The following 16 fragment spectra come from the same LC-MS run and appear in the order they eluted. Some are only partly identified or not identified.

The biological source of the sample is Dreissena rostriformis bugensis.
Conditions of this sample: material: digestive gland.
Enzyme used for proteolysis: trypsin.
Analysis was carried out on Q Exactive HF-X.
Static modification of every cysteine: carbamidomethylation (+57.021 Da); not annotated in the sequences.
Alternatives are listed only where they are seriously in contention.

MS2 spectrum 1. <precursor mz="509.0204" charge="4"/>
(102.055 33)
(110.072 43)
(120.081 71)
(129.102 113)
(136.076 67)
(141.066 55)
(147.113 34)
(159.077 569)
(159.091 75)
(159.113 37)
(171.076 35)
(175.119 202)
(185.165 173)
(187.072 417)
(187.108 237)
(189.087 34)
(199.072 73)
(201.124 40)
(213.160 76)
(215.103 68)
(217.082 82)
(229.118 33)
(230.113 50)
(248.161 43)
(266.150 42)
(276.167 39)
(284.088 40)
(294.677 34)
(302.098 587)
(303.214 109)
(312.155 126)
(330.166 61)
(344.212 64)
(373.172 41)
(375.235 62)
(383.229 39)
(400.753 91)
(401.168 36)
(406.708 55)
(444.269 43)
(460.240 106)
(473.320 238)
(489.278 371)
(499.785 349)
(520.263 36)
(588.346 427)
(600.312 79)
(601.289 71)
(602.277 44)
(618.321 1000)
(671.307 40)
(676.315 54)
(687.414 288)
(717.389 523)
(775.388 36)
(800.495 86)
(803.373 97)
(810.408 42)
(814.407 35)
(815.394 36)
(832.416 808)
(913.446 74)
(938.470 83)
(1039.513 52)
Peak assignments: 147.11 y1 +K, 187.11 y3^2 +EP, 460.24 y4 +S, 588.35 y5 +K, 294.68 y5^2, 800.50 y7 +VL, 400.75 y7^2, 444.27 y8^2 +S, 217.08 b2 +SE, 129.10 y1-H2O, 199.07 b2-H2O, 189.09 a2, 102.06 E immonium, 120.08 F immonium
Match: SEPEISFEPKSVLKSEPK via the M+2 peak
Conf.: uncertain
Close rivals: none
Observed mass: 2032.052 Da (M+2 peak)

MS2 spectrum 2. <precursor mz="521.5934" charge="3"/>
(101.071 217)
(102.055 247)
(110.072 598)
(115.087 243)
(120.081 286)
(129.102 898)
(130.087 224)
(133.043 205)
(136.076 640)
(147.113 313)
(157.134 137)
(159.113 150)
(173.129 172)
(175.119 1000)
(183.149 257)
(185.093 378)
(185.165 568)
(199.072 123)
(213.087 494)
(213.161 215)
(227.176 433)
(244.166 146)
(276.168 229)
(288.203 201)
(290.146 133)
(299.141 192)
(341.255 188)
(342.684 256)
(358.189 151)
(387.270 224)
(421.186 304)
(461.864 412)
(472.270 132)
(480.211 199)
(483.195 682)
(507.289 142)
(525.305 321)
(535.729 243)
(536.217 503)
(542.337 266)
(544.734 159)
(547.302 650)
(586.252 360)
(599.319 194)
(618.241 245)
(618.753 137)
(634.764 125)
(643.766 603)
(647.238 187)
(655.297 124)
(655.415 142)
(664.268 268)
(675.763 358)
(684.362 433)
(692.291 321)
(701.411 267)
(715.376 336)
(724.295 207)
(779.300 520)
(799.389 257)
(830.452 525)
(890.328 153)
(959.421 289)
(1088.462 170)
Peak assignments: 175.12 y1 +R, 290.15 y2 +D, 421.19 y3 +M, 536.22 y4 +D, 664.27 y5 +Q, 779.30 y6 +D, 341.26 b3 +KLV, 542.34 b5 +SN, 655.42 b6 +L, 890.33 y7-NH3, 525.31 b5-NH3, 101.07 Q immonium
Match: KLVSNLQDQDMDR via the M+1 peak
Conf.: secure
Close rivals: none
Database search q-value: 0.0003
Observed mass: 1561.758 Da (M+1 peak)

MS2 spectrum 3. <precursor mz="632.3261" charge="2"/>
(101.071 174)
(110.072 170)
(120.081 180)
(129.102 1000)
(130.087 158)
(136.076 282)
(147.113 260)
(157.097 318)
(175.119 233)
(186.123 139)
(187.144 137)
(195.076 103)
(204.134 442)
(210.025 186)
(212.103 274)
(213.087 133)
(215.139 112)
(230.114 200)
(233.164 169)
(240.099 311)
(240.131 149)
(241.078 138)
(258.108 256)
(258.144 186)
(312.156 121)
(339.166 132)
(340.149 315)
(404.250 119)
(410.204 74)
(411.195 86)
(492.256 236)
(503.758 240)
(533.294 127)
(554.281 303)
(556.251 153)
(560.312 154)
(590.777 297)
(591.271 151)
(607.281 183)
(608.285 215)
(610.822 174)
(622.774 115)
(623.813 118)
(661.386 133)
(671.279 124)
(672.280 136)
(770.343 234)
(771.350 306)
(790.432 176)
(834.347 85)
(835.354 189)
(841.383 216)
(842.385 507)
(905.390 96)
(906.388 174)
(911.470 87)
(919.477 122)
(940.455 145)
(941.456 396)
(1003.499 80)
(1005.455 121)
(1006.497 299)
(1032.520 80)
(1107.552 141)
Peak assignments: 147.11 y1 +K, 204.13 y2 +G, 404.25 y4 +TV, 533.29 y5 +E, 661.39 y6 +K, 790.43 y7 +E, 919.48 y8 +E, 1006.50 y9 +S, 503.76 y9^2, 1107.55 y10 +T, 554.28 y10^2, 157.10 b1 +(carb)-L, 258.14 b2 +T, 130.09 y1-NH3, 186.12 y2-H2O, 240.13 b2-H2O, 842.39 b7-H2O, 129.10 a1, 623.81 precursor-NH3^2
Match: (carb)-LTSEEKETVGK
Conf.: probable
Close rivals: none
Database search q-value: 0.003
Observed mass: 1262.638 Da

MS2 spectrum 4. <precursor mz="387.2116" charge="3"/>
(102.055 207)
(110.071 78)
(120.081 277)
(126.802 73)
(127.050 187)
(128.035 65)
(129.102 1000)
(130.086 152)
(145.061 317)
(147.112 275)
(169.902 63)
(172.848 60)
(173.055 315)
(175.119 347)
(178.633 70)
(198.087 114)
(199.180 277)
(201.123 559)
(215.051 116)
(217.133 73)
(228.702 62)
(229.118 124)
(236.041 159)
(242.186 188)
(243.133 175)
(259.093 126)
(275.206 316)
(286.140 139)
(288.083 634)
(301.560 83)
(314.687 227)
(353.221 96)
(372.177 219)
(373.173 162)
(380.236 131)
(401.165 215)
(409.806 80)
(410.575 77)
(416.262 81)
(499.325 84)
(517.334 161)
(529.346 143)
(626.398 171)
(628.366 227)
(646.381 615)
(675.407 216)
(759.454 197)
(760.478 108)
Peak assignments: 147.11 y1 +K, 275.21 y2 +K, 517.33 y4 +EL, 646.38 y5 +E, 759.45 y6 +I, 380.24 y6^2, 173.06 b2 +N(deam)G, 288.08 b3 +D, 401.17 b4 +L, 129.10 y1-H2O, 130.09 y1-NH3, 499.33 y4-H2O, 628.37 y5-H2O, 314.69 y5-H2O^2, 145.06 a2, 373.17 a4, 286.14 GDL internal, 372.18 IEE internal, 102.06 E immonium
Match: N(deam)GDLIEELKK
Conf.: secure
Close rivals: none
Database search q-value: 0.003
Observed mass: 1158.613 Da

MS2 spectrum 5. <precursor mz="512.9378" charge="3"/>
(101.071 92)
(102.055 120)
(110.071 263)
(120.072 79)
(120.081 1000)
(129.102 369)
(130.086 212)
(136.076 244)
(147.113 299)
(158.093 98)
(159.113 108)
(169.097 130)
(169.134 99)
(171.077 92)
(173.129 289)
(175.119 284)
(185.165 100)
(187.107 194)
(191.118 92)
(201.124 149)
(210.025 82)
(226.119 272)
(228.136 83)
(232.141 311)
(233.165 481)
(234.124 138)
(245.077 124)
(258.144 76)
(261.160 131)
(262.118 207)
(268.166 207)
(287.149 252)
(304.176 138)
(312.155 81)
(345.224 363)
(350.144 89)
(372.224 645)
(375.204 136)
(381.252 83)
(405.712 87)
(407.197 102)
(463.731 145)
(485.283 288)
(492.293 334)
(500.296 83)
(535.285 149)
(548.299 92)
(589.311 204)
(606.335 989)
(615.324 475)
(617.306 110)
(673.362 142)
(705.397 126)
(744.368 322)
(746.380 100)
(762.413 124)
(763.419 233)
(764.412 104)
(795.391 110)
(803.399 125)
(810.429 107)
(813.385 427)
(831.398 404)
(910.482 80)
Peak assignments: 175.12 y1 +R, 232.14 y2 +G, 345.22 y3 +I, 492.29 y4 +F, 606.34 y5 +N, 705.40 y6 +V, 304.18 b2 +FR, 500.30 b4 +PV, 615.32 b5 +D, 744.37 b6 +E, 831.40 b7 +S, 158.09 y1-NH3, 589.31 y5-NH3, 287.15 b2-NH3, 813.39 b7-H2O, 407.20 b7-H2O^2, 803.40 a7, 159.11 SV-CO internal, 169.10 SV-H2O internal, 187.11 SV internal, 233.17 FI-CO internal, 234.12 NF-CO internal, 245.08 DE internal, 261.16 FI internal, 262.12 NF internal, 312.16 PVD internal, 375.20 NFI internal, 102.06 E immonium, 120.08 F immonium
Match: FRPVDESVNFIGR via the M+1 peak
Conf.: secure
Close rivals: none
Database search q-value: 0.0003
Observed mass: 1535.792 Da (M+1 peak)

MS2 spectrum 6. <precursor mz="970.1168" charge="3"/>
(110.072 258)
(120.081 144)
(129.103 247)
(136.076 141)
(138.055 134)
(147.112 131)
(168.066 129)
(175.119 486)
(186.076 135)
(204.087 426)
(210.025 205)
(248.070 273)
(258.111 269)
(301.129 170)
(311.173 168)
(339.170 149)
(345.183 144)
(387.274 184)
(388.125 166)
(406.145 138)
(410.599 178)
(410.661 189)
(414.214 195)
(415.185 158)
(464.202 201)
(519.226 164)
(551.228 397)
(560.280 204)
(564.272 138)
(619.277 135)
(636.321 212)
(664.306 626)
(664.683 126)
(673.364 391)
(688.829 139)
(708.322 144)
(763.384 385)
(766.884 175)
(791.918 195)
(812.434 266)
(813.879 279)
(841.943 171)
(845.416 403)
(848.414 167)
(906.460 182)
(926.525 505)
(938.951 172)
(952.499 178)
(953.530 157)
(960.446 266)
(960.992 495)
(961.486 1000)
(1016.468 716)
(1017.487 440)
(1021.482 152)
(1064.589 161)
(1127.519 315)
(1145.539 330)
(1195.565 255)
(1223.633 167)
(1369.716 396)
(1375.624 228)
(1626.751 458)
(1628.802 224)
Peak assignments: 175.12 y1 +R, 560.28 y4 +QQE, 673.36 y5 +I, 845.42 y7 +GD, 1016.47 y9 +GN, 1626.75 y15, 813.88 y15^2, 938.95 y17^2 +HL, 1145.54 y20^2 +SYY, 406.15 b4, 519.23 b5 +L, 414.21 y3-H2O, 1127.52 y10-NH3, 388.13 b4-H2O, 258.11 AEG internal, 551.23 SYYH internal, 110.07 H immonium, 136.08 Y immonium
Match: GTSCLVSYYHLPAEGQQGNGDIQQER via the M+1 peak
Conf.: probable
Close rivals: none
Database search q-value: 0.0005
Observed mass: 2907.329 Da (M+1 peak)

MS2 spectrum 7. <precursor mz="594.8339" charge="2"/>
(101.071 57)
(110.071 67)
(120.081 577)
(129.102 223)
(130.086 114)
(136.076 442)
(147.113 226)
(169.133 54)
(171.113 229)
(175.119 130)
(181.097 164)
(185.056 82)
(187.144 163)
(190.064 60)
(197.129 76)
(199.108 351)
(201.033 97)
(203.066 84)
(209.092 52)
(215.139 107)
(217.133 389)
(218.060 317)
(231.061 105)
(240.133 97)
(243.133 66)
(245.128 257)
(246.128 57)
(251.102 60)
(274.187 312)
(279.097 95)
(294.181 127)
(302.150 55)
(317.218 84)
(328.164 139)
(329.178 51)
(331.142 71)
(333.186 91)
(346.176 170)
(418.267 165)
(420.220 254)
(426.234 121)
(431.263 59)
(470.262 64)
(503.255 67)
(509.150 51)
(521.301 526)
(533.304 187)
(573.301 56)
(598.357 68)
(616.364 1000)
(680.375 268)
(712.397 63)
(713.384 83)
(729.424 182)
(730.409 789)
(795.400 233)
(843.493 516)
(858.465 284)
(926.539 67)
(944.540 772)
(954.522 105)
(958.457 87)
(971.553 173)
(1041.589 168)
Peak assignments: 147.11 y1 +K, 317.22 y3 +GL, 418.27 y4 +T, 616.36 y6 +PT, 730.41 y7 +N, 843.49 y8 +I, 944.54 y9 +T, 1041.59 y10 +P, 521.30 y10^2, 245.13 b2 +FP, 346.18 b3 +T, 573.30 b5 +IN, 129.10 y1-H2O, 130.09 y1-NH3, 598.36 y6-H2O, 712.40 y7-H2O, 713.38 y7-NH3, 328.16 b3-H2O, 217.13 a2, 171.11 GL internal, 181.10 PT-H2O internal, 187.14 TI-CO internal, 197.13 TI-H2O internal, 199.11 PT internal, 215.14 TI internal, 426.23 PTIN internal, 470.26 PTTGL internal, 120.08 F immonium
Match: FPTINPTTGLK
Conf.: secure
Close rivals: none
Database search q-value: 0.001
Observed mass: 1187.653 Da
Cleavage: one end was not made by the enzyme

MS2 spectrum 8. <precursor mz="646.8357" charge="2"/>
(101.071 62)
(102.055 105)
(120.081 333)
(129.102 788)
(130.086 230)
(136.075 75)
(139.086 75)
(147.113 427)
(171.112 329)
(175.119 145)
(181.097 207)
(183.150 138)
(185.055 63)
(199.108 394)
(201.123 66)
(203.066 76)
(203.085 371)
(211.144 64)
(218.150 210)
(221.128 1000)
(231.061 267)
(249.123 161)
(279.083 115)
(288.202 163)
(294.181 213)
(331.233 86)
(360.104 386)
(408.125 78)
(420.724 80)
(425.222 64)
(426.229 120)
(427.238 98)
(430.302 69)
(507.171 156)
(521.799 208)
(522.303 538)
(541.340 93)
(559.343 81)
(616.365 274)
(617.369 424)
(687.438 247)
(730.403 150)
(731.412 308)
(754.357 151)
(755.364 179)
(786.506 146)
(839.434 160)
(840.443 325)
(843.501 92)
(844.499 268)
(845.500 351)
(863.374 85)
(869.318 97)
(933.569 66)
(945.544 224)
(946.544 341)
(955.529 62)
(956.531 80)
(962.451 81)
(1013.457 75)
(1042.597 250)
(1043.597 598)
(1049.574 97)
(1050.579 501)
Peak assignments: 147.11 y1 +K, 218.15 y2 +A, 331.23 y3 +L, 430.30 y4 +V, 559.34 y5 +E, 687.44 y6 +K, 786.51 y7 +V, 933.57 y8 +F, 231.06 b2 +DD, 360.10 b3 +E, 507.17 b4 +F, 863.37 b7 +VKE, 962.45 b8 +V, 129.10 y1-H2O, 130.09 y1-NH3, 201.12 y2-NH3, 203.07 a2, 102.06 E immonium, 120.08 F immonium
Match: DDEFVKEVLAK
Conf.: secure
Close rivals: none
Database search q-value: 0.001
Observed mass: 1291.657 Da
Cleavage: one end was not made by the enzyme

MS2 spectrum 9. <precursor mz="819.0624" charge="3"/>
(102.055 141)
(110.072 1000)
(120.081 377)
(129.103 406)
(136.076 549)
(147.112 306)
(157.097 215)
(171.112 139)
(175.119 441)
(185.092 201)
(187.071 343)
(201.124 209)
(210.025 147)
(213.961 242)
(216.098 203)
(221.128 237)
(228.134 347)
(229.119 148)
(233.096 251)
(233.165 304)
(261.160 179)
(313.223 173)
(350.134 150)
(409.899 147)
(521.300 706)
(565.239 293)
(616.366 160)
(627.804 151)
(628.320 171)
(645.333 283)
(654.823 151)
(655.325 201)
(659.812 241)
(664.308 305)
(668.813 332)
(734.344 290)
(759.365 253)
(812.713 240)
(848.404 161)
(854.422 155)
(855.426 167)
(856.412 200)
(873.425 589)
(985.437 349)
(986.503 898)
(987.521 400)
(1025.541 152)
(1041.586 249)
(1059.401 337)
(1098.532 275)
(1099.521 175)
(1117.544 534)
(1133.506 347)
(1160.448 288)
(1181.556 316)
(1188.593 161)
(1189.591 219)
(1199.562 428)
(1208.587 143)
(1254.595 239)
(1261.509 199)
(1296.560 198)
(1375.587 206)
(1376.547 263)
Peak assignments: 175.12 y1 +R, 645.33 y5, 873.43 y7 +NN, 986.50 y8 +L, 1117.54 y9 +M, 1254.60 y10 +H, 627.80 y10^2, 229.12 b2 +EV, 856.41 b7, 985.44 b8 +E, 1098.53 b9 +I, 1199.56 b10 +T, 668.81 b11^2 +H, 734.34 b12^2 +M, 628.32 y5-NH3, 855.43 y7-H2O, 1099.52 y9-H2O, 1181.56 b10-H2O, 659.81 b11-H2O^2, 102.06 a1, 201.12 a2, 812.71 precursor-NH3^3, 228.13 LN internal, 110.07 H immonium
Match: EVMERNPEITHMLNNPELMR via the M+2 peak
Conf.: secure
Close rivals: none
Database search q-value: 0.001
Observed mass: 2454.165 Da (M+2 peak)

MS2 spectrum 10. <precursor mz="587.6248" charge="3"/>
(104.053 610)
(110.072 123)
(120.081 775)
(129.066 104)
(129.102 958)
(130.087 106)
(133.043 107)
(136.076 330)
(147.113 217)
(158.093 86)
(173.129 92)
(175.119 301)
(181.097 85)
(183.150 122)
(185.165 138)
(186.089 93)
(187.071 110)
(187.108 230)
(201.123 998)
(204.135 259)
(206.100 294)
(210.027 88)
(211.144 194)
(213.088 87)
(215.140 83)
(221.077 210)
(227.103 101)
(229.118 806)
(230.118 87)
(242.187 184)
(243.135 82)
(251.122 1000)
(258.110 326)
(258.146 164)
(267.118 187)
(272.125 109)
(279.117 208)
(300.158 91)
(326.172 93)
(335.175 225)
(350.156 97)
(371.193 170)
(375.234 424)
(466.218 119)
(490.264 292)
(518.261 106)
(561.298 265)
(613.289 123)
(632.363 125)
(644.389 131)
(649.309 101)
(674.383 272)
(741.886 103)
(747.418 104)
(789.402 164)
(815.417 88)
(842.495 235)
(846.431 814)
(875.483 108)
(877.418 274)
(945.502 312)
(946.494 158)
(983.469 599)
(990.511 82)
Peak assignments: 147.11 y1 +K, 204.14 y2 +G, 335.18 y3 +M, 466.22 y4 +M, 613.29 y5 +F, 983.47 y9, 279.12 b2 +MF, 350.16 b3 +A, 649.31 b6 +GEL, 129.10 y1-H2O, 130.09 y1-NH3, 187.11 y2-NH3, 251.12 a2, 258.11 AGE internal, 300.16 GEL internal, 371.19 AGEL internal, 518.26 PTTAF internal, 104.05 M immonium, 120.08 F immonium
Match: MFAGELKPTTAFMMGK via the M+1 peak
Conf.: secure
Close rivals: none
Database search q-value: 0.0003
Observed mass: 1759.853 Da (M+1 peak)

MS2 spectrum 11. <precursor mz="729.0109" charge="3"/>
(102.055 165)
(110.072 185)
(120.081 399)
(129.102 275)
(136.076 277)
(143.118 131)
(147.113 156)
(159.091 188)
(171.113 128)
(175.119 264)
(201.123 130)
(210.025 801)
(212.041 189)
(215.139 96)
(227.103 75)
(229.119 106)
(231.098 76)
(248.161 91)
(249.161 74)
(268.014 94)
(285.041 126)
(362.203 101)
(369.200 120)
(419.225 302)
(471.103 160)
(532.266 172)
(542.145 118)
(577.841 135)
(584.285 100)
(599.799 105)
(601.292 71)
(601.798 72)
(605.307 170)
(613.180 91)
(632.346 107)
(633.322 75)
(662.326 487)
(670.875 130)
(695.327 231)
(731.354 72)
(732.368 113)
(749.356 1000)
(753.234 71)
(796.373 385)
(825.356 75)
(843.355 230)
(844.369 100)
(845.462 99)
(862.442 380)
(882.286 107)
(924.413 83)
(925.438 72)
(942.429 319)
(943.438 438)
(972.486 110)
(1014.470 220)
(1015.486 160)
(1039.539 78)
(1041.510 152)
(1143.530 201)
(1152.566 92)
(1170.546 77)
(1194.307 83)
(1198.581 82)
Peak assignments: 175.12 y1 +R, 369.20 y3 +GH, 532.27 y4 +Y, 695.33 y5 +Y, 796.37 y6 +T, 943.44 y7 +F, 1014.47 y8 +A, 1143.53 y9 +E, 584.29 b5, 843.36 b8 +GSD, 942.43 b9 +V, 1041.51 b10 +V, 1170.55 b11 +E, 925.44 y7-H2O, 662.33 y11-H2O^2, 825.36 b8-H2O, 924.41 b9-H2O, 102.06 a1, 201.12 VE-CO internal, 229.12 VE internal, 110.07 H immonium, 120.08 F immonium, 136.08 Y immonium
Match: EFVHAGSDVVEAFTYYGHR via the M+1 peak
Conf.: secure
Close rivals: none
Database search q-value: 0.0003
Observed mass: 2184.011 Da (M+1 peak)

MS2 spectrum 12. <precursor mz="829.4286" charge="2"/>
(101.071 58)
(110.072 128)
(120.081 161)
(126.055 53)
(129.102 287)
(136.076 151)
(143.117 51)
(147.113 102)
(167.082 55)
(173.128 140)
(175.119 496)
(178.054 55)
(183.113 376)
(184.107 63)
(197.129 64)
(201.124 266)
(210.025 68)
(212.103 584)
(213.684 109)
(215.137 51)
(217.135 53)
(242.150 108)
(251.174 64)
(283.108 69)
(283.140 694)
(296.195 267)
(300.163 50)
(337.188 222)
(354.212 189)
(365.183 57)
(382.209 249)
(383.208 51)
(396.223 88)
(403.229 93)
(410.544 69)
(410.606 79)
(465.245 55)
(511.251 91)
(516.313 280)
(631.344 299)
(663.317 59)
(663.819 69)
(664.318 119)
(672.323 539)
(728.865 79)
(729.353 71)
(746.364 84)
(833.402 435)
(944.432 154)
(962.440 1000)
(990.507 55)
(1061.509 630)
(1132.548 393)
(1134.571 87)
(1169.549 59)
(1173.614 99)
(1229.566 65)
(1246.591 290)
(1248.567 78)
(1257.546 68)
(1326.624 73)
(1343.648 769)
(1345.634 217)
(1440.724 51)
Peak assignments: 175.12 y1 +R, 403.23 y3 +LD, 516.31 y4 +I, 631.34 y5 +D, 746.36 y6 +D, 833.40 y7 +S, 962.44 y8 +E, 1061.51 y9 +V, 1132.55 y10 +A, 1246.59 y11 +N, 1343.65 y12 +P, 672.32 y12^2, 728.87 y13^2 +L, 201.12 b2 +VT, 944.43 y8-H2O, 1229.57 y11-NH3, 1326.62 y12-NH3, 663.32 y12-H2O^2, 663.82 y12-NH3^2, 183.11 b2-H2O, 296.20 b3-H2O, 173.13 a2, 184.11 PN-CO internal, 197.13 TL-H2O internal, 212.10 PN internal, 215.14 TL internal, 283.14 PNA internal, 382.21 PNAV internal, 396.22 LPNA internal, 511.25 PNAVE internal, 664.32 y12-NH3^2 M+1
Match: VTLPNAVESDDILDR via the M+1 peak
Conf.: secure
Close rivals: none
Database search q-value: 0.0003
Observed mass: 1656.843 Da (M+1 peak)

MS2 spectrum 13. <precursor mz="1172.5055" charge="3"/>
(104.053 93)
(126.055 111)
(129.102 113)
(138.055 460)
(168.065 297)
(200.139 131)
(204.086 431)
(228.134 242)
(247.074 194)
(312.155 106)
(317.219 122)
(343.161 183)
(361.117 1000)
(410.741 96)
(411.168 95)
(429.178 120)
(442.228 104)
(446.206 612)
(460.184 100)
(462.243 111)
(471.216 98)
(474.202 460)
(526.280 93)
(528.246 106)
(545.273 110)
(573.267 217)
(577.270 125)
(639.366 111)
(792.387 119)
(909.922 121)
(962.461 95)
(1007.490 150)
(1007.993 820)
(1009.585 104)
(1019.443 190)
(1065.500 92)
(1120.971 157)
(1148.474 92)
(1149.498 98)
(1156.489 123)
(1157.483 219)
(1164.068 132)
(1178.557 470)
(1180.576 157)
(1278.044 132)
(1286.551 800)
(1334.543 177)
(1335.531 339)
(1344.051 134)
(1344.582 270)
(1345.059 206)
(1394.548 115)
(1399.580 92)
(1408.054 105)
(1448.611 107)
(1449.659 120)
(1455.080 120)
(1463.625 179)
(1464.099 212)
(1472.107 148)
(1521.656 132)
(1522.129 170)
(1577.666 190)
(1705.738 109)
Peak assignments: none
Match: no reliable match
Observed mass: 3514.495 Da

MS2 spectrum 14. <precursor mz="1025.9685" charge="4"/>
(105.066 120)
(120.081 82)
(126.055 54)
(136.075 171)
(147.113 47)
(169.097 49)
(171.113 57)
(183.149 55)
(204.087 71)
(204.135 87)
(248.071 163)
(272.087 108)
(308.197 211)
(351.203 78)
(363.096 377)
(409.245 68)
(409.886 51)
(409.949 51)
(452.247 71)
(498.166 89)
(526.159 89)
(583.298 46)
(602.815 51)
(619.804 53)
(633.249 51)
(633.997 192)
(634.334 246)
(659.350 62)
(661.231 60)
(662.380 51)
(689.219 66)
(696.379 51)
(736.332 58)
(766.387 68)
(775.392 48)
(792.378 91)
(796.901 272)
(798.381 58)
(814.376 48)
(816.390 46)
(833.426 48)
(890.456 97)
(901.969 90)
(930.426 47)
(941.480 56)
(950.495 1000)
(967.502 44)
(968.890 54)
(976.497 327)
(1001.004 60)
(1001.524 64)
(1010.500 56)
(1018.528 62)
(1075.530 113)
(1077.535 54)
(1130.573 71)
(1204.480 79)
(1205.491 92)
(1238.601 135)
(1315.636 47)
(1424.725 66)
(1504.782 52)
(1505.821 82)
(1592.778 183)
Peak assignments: 147.11 y1 +K, 204.14 y2 +G, 351.20 y3 +F, 452.25 y4 +T, 583.30 y5 +M, 1424.73 y13, 1592.78 y15 +PA, 796.90 y15^2, 901.97 y17^2 +PL, 950.50 y18^2 +P, 634.00 y18^3, 1001.00 y19^2 +T, 248.07 b2 +SC, 363.10 b3 +D, 526.16 b4 +Y, 689.22 b5 +Y, 1204.48 b9, 968.89 b16^2, 941.48 y18-H2O^2, 498.17 a4, 661.23 a5, 169.10 PA internal, 308.20 PPL internal, 409.25 TPPL internal, 120.08 F immonium, 136.08 Y immonium, 634.33 y18^3 M+1, 1205.49 b9 M+1
Match: SCDYYMDLRPTTDCTGYTPPLPATVYGQGHVMTFGK via the M+1 peak
Conf.: probable
Close rivals: none
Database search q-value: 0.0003
Observed mass: 4099.845 Da (M+1 peak)

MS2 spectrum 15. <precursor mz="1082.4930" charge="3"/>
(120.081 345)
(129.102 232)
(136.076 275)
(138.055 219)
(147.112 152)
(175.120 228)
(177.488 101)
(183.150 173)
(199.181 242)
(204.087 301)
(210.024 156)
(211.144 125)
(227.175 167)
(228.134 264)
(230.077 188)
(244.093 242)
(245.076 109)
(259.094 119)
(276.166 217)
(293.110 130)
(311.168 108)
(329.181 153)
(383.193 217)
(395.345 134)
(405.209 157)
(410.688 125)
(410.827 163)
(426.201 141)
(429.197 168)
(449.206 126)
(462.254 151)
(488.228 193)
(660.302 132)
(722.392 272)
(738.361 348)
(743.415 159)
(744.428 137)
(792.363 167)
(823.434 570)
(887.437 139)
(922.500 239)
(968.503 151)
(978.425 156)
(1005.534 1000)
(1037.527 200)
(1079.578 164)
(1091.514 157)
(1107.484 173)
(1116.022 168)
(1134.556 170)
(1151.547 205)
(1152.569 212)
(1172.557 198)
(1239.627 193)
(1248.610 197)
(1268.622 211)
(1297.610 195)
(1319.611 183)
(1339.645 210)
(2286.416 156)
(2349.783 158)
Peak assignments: 147.11 y1 +K, 462.25 y4 +DVT, 738.36 y6 +FE, 1005.53 y9 +PGI, 1134.56 y10 +E, 1248.61 y11 +N, 792.36 b7, 978.43 b9 +EG, 1091.51 b10 +I, 129.10 y1-H2O, 230.08 GGD internal, 329.18 GIAS internal, 120.08 F immonium, 136.08 Y immonium
Match: SNGAWYIEGIASSGGDCAQANEPGIFEDVTK via the M+2 peak
Conf.: probable
Close rivals: none
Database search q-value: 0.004
Observed mass: 3244.457 Da (M+2 peak)

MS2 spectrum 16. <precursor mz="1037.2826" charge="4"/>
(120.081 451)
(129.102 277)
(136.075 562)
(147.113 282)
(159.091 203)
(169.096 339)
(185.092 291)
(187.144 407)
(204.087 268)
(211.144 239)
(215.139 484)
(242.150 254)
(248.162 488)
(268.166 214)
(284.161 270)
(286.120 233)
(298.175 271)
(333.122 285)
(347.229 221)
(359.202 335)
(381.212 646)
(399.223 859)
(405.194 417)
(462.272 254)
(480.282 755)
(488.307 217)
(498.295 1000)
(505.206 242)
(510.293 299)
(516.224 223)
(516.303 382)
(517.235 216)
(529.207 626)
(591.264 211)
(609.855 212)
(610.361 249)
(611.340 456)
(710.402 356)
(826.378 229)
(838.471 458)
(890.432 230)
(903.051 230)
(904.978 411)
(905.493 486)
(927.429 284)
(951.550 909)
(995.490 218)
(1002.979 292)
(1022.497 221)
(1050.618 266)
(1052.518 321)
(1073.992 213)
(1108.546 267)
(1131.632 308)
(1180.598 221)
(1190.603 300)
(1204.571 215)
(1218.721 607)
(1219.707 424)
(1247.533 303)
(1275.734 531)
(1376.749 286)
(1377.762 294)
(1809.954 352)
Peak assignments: 147.11 y1 +K, 248.16 y2 +T, 347.23 y3 +V, 510.29 y4 +Y, 611.34 y5 +T, 710.40 y6 +V, 838.47 y7 +Q, 951.55 y8 +L, 1050.62 y9 +V, 1218.72 y11 +PA, 609.86 y11^2, 1275.73 y12 +G, 904.98 y17^2, 215.14 b2 +TL, 516.30 b5 +TTV, 129.10 y1-H2O, 298.18 b3-H2O, 399.22 b4-H2O, 498.30 b5-H2O, 187.14 a2, 488.31 a5, 169.10 PA internal, 185.09 PS internal, 211.14 IP internal, 242.15 QI internal, 268.17 PAV internal, 286.12 PMG internal, 591.26 PMGFTG internal, 120.08 F immonium, 136.08 Y immonium, 610.36 y11^2 M+1
Match: TLTTVPDM(ox)GEPSLTLYTAMGQIPMGFTGPAVLQVTYVTK via the M+1 peak
Conf.: uncertain
Close rivals: TLTTVPDMGEPSLTLYTAM(ox)GQIPMGFTGPAVLQVTYVTK via the M+1 peak [outside chance]; TLTTVP(ox)DMGEPSLTLYTAMGQIPMGFTGPAVLQVTYVTK via the M+1 peak [outside chance]
Observed mass: 4145.101 Da (M+1 peak)